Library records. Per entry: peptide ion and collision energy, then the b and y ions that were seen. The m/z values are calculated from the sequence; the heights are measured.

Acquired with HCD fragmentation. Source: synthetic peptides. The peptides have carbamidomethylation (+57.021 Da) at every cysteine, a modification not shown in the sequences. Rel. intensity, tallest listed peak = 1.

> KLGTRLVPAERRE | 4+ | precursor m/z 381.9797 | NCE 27
(148.060 0.006) (y1)
(230.635 0.047) (y3++)
(242.186 0.003) (b2)
(278.682 0.003) (b5++)
(375.888 0.004) (y9+++)
(379.201 0.034) (y6++)
(384.758 0.010) (b7++)
(409.570 0.005) (y10+++)
(428.577 0.336) (y11+++)
(428.735 0.007) (y7++)
(466.272 1.000) (y12+++)
(485.277 0.017) (y8++)

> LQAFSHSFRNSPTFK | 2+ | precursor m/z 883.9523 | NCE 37
(147.113 0.213) (y1)
(242.150 1.000) (b2)
(294.181 0.220) (y2)
(313.187 0.546) (b3)
(460.255 0.032) (b4)
(492.282 0.203) (y4)
(579.314 0.050) (y5)
(610.812 0.046) (y10++)
(638.315 0.052) (b11++)
(654.328 0.067) (y11++)
(684.346 0.069) (b6)
(763.381 0.067) (y13++)
(849.458 0.054) (y7)
(996.526 0.143) (y8)
(1083.558 0.311) (y9)
(1220.617 0.257) (y10)
(1307.649 0.299) (y11)
(1454.718 0.076) (y12)
(1525.755 0.156) (y13)

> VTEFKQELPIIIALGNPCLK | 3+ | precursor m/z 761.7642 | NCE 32
(147.113 0.204) (y1)
(201.123 0.178) (b2)
(260.197 0.076) (y2)
(401.218 0.050) (y7++)
(420.228 0.052) (y3)
(488.261 0.138) (b8++)
(517.280 0.571) (y4)
(536.787 0.465) (b9++)
(593.329 0.392) (b10++)
(631.323 0.135) (y5)
(649.871 0.238) (b11++)
(688.345 1.000) (y6)
(801.429 0.501) (y7)
(862.430 0.163) (b7)
(872.466 0.628) (y8)
(975.515 0.483) (b8)
(985.550 0.322) (y9)
(1098.634 0.129) (y10)
(1185.651 0.422) (b10)
(1298.735 0.228) (b11)